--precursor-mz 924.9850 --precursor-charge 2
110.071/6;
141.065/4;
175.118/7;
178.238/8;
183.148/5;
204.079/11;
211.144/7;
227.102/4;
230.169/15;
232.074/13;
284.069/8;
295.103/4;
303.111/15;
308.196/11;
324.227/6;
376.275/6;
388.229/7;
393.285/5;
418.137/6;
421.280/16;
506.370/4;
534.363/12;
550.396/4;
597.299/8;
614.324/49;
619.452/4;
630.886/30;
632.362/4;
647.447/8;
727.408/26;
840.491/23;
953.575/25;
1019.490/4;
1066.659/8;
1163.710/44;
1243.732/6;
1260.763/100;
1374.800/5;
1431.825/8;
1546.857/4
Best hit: C(cam)AADGNPPLLLLPENVR
Estimated confidence: confident
Close rivals: none close
Elemental formula: C80H133N23O25S
Precursor error: -0.5 ppm
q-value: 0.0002
Protein match: EGF-like domain-containing protein (LRP2, A0ABI8A380)
Protein positions: 4045-4061
Species: Felis catus
Stretches of unproven order: C1-A2, P13-E14, N15-V16
Annotation:
* 1260.763 = y11
* 614.324 = y5
* 1163.710 = y10
* 630.886 = y11²⁺
* 727.408 = y6
* 953.575 = y8
* 840.491 = y7
* 421.280 = PPLL internal
* 303.111 = b3
* 232.074 = b2
* 534.363 = PPLLL internal
* 204.079 = a2
* 308.196 = PPL internal
* 1066.659 = y9
* 647.447 = PPLLLL internal
* 1431.825 = y13
* 597.299 = y5-NH3
* 211.144 = PL internal
* 388.229 = y3
* 175.118 = y1
* 324.227 = PLL internal
* 1243.732 = y11-NH3
* 418.137 = b4
* 183.148 = PL-CO internal
* 1374.800 = y12
* 227.102 = PE internal
* 550.396 = PLLLL internal
* 1546.857 = y14

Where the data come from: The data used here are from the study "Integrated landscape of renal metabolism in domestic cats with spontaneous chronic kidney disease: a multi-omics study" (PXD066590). Derived from Felis catus. Conditions of this sample: material: kidney cortex. enzyme=trypsin. The experiment used Orbitrap Fusion Lumos as its mass spectrometer.